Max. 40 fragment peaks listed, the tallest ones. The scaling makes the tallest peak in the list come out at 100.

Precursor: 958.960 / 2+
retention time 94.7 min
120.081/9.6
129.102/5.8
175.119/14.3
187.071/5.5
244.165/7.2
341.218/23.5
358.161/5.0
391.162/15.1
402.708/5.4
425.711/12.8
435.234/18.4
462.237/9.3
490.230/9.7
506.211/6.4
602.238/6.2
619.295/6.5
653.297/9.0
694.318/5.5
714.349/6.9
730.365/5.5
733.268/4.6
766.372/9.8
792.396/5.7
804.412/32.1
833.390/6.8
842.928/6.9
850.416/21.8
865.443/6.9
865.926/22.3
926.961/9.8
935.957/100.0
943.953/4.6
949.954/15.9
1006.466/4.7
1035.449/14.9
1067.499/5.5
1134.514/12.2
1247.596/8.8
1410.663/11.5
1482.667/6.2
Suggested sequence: GEFGVYLVSDGS[Formyl]SRPYR - 45% or GEFGVYLVSDGSS[Formyl]RPYR - 45%
Protein: NADH dehydrogenase [ubiquinone] iron-sulfur protein 2, mitochondrial (Ndufs2, Q91WD5)
Protein positions: 405-421
Precursor neutral mass: 1915.905 Da
Fragment ions for the first candidate:
120.081: immonium F
175.119: y1
187.071: b2
391.162: b4
435.234: y3
462.237: a5
490.230: b5
653.297: b6
714.349: y12++
766.372: b7
792.396: y14++
833.390: y7-NH3
850.416: y7
865.443: b8
865.926: y15++
949.954: precursor-H2O++
1035.449: y9-NH3
1067.499: b10
1134.514: y10-NH3
1247.596: y11-NH3
1410.663: y12-NH3
1482.667: b14

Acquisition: The biological source of the sample is Mus musculus. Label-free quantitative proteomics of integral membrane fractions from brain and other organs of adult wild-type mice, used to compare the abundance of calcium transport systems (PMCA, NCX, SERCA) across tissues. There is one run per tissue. Experimental condition: genotype: wild type; material: heart; extract: integral membrane fraction (carbonate-extracted); time: adult. For digestion, trypsin was used.